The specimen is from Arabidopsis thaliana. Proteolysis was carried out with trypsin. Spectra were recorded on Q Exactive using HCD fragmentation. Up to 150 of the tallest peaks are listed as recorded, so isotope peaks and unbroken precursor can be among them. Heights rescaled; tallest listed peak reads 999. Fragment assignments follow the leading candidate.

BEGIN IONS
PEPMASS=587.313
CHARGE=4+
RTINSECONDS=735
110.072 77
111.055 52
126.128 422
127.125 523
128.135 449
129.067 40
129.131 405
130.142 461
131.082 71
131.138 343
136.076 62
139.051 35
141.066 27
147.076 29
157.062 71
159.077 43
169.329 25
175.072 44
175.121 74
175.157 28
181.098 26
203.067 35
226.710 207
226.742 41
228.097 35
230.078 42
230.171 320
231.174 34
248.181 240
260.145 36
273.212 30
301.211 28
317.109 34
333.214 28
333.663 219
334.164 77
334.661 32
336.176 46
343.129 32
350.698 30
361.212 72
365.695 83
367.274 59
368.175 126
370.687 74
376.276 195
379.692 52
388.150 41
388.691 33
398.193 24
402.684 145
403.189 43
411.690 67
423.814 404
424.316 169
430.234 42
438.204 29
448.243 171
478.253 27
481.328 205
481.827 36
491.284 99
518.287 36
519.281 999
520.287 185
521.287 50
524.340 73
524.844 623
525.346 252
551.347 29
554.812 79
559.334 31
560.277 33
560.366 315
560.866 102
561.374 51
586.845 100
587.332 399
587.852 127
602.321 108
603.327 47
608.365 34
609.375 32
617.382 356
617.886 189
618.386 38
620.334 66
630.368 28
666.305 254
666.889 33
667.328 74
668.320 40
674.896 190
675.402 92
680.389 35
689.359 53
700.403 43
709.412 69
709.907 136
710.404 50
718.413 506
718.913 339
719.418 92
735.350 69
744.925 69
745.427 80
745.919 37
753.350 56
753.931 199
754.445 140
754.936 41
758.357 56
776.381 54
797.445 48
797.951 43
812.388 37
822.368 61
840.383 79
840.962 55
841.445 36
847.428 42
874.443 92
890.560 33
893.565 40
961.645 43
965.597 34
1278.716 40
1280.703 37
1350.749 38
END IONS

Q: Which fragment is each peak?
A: y1+ +K[+229.1629] 376.276; y2++ +K[+229.1629] 367.274; y3++ +L 423.814; y4+ +D 961.645; y4++ 481.328; y5++ +S 524.844; y6++ +A 560.366; y7++ +N 617.382; y8++ +D 674.896; y9++ +S 718.413; y10++ +A 753.931; y11++ +S 797.445; y12++ +S 840.962; b1+ +[+229.1629]-M 361.212; b2+ +S 448.243; b3+ +A 519.281; b5+ +M[+15.9949]S 753.350; b6+ +S 840.383; y9-H2O++ 709.412; y9-NH3++ 709.907; y10-H2O++ 744.925; b2-H2O+ 430.234; b4-CH4SO+ 602.321; b5-CH4SO+ 689.359; b6-CH4SO+ 776.381; b6-H2O+ 822.368; b7-CH4SO+ 847.428; a1+ 333.214; a3+ 491.284; a6+ 812.388; SA-CO internal 131.082; SA-H2O internal 141.066; SS-CO internal 147.076; SS-H2O internal 157.062; SA internal 159.077; SS internal 175.072; SD internal 203.067; DN internal 230.078; SDN internal 317.109; ASDN internal 388.150; intact tag 230.171; reporter 126.128; reporter 127.125; reporter 128.135; reporter 129.131; reporter 130.142; reporter 131.138; intact tag 13C 231.174; y3++ 13C 424.316; y4++ 13C 481.827; b3+ 13C 520.287; b3+ 13C2 521.287; y5++ 13C 525.346; y6++ 13C 560.866; y6++ 13C2 561.374; b4-CH4SO+ 13C 603.327; y7++ 13C 617.886; y7++ 13C2 618.386; y8++ 13C 675.402; y9-NH3++ 13C 710.404; y9++ 13C 718.913; y9++ 13C2 719.418; y10-H2O++ 13C 745.427; y10-H2O++ 13C2 745.919; y10++ 13C 754.445; y10++ 13C2 754.936; y11++ 13C 797.951

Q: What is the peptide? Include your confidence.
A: {"[+229.1629]-MSAM[+15.9949]SSASDNASDLK[+229.1629]K[+229.1629]": "90%"}

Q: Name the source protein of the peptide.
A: ATP synthase gamma chain 1, chloroplastic (ATPC1, Q01908), residues 329 to 344; the same sequence is also encoded elsewhere (other genes: 2).

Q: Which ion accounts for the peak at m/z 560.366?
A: The signal at m/z 560.366 is annotated y6++: the last 6 residues (ASDLKK), charge 2+.

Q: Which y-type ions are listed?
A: y1, y2, y3, y4, y5, y6, y7, y8, y9, y10, y11 and y12.

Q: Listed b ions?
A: b1, b2, b3, b5 and b6.